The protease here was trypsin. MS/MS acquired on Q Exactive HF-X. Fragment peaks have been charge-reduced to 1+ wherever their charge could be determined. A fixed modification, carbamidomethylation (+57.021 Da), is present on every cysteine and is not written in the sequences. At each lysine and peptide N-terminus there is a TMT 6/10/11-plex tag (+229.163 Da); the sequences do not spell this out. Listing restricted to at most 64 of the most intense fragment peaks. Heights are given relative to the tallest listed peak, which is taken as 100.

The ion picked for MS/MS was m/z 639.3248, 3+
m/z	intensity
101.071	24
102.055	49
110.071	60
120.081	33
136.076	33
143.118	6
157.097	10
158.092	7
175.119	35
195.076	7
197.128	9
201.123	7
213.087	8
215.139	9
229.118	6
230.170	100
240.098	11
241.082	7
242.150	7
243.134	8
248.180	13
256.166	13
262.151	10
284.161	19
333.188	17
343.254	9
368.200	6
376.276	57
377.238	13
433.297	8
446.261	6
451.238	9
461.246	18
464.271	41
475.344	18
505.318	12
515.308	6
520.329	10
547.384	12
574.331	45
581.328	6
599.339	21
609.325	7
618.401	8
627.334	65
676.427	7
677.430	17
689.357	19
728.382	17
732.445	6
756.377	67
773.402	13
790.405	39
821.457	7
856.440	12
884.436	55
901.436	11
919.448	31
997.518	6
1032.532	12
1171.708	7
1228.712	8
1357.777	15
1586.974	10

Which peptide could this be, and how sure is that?
* FSYEQLETDLQASR, 99%

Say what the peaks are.
| m/z | ion |
|---|---|
| 101.071 | immonium Q |
| 102.055 | immonium E |
| 120.081 | immonium F |
| 136.076 | immonium Y |
| 158.092 | y1-NH3 |
| 175.119 | y1 |
| 201.123 | internal DL-CO |
| 215.139 | internal LE-CO |
| 229.118 | internal DL |
| 230.170 | intact tag |
| 242.150 | internal QL |
| 243.134 | internal LE |
| 262.151 | y2 |
| 333.188 | y3 |
| 377.238 | b1 |
| 446.261 | b2-H2O |
| 461.246 | y4 |
| 464.271 | b2 |
| 574.331 | y5 |
| 599.339 | a3 |
| 609.325 | b3-H2O |
| 627.334 | b3 |
| 689.357 | y6 |
| 728.382 | a4 |
| 756.377 | b4 |
| 790.405 | y7 |
| 856.440 | a5 |
| 884.436 | b5 |
| 901.436 | y8-H2O |
| 919.448 | y8 |
| 997.518 | b6 |
| 1032.532 | y9 |

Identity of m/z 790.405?
Ion y7 is the peak at m/z 790.405: the last 7 residues (TDLQASR), charge 1+.